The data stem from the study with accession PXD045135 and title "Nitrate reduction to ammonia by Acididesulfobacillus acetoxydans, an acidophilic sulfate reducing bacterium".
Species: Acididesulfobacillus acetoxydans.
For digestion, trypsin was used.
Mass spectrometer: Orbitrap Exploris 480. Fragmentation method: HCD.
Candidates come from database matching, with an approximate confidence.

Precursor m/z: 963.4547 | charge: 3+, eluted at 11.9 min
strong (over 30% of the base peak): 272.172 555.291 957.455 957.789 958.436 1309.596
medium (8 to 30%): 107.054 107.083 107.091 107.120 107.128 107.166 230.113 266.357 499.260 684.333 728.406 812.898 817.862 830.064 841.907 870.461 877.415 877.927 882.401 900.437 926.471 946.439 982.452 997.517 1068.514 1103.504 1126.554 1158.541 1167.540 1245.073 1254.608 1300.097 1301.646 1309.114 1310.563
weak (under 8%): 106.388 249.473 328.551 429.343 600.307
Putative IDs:
1. ETGDFSRVKDEAGGGQGAEAGGKEPGEPR (confidence 90%)
Calculated monoisotopic mass: 2887.3333 Da
Error: +3.1 ppm
Intensity explained: 53%
Bonds covered: 9 of 28
Observed mass: 2887.342 Da
Order taken from the database: E1-D10, A12-Q16, G17-A18, G21-K23, P25-E27, P28-R29
Explained peaks:
  272.172 y2
  499.260 y10++
  555.291 y5
  684.333 y6
  812.898 y18++
  817.862 b16++
  877.415 y19++
  926.471 y9
  946.439 b19++
  957.455 precursor-H2O+++
  957.789 precursor-NH3+++
  997.517 y10
  1126.554 y11
  1158.541 b24-H2O++
  1167.540 b24++
  1254.608 y13
  1300.097 b27-H2O++
  1309.114 b27++